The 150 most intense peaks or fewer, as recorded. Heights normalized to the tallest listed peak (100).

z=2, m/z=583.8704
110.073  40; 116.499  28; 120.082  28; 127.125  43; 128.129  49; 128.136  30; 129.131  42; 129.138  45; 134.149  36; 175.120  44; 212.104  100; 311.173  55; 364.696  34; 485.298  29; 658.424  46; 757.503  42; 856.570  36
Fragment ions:
175.120,y1
658.424,y6
757.503,y7
856.570,y8
212.104,b2
311.173,b3
Call: PNVVVLVATVR (0.99)
Modifications: none
Monoisotopic mass: 1165.7183 Da
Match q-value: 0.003
Protein: Monofunctional C1-tetrahydrofolate synthase, mitochondrial (Mthfd1l, Q3V3R1)
Organism: Mus musculus
Cleavage: one end was not made by the enzyme

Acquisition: Sample organism: Mus musculus. The sample: material: medial prefrontal cortex. Enzymatic digestion was performed using trypsin. Data acquired on Orbitrap Fusion Lumos.